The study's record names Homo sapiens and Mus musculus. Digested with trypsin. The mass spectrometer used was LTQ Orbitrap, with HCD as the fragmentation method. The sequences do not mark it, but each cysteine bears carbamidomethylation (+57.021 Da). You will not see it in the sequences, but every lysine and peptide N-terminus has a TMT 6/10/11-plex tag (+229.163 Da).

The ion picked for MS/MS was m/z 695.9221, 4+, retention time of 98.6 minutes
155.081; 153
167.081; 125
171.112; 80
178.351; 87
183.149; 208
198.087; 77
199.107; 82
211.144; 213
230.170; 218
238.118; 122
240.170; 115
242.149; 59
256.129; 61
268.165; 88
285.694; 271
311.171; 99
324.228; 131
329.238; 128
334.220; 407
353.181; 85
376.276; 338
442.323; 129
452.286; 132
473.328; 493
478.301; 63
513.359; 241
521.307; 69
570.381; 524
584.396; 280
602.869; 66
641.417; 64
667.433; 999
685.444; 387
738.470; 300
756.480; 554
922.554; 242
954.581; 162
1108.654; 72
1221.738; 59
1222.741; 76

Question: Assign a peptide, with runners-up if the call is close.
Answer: VLAATAPTPGIPILQSVPSAPPPK
Reliability: 99%
Next best: -

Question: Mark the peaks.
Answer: 376.276 is y1; 473.328 is y2; 570.381 is y3; 285.694 is y3^2; 667.433 is y4; 334.220 is y4^2; 738.470 is y5; 922.554 is y7; 329.238 is b1; 442.323 is b2; 513.359 is b3; 584.396 is b4; 685.444 is b5; 756.480 is b6; 954.581 is b8; 1108.654 is b10; 1221.738 is b11; 155.081 is int. PG; 171.112 is int. GI; 183.149 is int. IP-28; 199.107 is int. PT; 211.144 is int. IP; 238.118 is int. TPG-18; 242.149 is int. LQ; 256.129 is int. TPG; 268.165 is int. PGI; 324.228 is int. IPI; 353.181 is int. PTPG; 452.286 is int. PILQ; 478.301 is int. PGIPI; 230.170 is intact tag; 1222.741 is b11 isotope

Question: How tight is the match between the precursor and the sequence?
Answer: Since the calculated m/z is 695.9227, the error works out to -0.9 ppm.

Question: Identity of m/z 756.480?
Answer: You are looking at b6 at m/z 756.480, which corresponds to the first 6 residues (VLAATA), charge 1+.

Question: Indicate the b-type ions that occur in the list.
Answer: b1, b2, b3, b4, b5, b6, b8, b10 and b11.